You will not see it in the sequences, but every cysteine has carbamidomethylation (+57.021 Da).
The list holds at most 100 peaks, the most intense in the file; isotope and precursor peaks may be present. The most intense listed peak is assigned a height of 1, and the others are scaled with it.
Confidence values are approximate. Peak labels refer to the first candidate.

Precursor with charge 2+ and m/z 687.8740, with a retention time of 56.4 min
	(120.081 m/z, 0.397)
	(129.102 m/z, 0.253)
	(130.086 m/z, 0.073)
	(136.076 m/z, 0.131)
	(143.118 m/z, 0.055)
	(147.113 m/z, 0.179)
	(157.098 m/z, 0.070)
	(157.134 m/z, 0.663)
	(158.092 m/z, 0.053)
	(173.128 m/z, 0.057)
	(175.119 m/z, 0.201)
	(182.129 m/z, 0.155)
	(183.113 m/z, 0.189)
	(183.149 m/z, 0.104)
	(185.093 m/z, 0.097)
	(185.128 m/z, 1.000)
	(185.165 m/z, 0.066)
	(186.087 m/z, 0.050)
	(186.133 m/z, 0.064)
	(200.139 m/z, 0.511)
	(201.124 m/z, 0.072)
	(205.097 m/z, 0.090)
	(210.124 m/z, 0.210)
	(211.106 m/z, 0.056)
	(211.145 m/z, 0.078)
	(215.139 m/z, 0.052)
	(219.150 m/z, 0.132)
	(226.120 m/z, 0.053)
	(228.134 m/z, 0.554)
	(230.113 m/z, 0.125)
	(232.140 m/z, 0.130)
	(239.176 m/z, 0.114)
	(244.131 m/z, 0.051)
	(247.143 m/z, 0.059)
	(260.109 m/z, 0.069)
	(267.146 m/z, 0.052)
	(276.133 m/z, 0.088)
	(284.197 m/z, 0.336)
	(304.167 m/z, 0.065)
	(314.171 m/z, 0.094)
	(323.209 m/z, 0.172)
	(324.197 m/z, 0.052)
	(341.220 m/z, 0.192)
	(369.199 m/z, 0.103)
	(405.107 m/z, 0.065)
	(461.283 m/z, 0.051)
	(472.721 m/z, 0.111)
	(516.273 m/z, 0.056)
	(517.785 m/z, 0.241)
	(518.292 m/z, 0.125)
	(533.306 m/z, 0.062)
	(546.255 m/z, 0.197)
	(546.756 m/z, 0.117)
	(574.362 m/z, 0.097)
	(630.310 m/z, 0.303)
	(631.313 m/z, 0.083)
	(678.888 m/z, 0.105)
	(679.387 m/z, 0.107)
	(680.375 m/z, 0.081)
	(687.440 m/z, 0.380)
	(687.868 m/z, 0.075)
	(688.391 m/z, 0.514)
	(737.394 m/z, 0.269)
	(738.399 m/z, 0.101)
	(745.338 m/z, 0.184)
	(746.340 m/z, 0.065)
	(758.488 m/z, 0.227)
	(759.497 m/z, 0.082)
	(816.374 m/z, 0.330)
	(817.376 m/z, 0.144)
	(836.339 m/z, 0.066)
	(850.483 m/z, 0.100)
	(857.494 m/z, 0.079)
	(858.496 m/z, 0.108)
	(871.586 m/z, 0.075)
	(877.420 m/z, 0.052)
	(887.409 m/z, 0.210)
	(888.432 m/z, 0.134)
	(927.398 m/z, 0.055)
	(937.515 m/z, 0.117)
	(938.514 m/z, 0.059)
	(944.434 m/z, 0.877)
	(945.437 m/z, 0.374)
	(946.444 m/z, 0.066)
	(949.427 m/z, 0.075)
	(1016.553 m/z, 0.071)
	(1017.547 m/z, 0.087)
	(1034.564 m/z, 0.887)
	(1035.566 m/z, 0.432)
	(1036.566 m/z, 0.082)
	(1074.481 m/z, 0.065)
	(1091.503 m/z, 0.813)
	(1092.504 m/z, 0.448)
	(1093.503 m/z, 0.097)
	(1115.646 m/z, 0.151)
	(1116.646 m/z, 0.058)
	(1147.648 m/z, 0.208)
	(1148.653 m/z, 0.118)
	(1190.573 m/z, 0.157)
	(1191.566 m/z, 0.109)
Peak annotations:
y1	175.119
y4	461.283
y5	574.362
y7	758.488
y8	871.586
y10	1115.646
b2	260.109
y1-NH3	158.092
y7 M+1	759.497
y10 M+1	1116.646
Likeliest peptide: VCDEIAIIASKR, 0.90
Error: -0.2 ppm
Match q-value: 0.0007

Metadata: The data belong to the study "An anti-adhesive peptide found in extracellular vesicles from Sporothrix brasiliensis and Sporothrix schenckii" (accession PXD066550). Derived from Sporothrix sp. Protease: trypsin. Fragmentation by HCD; spectra measured on Orbitrap Exploris 480.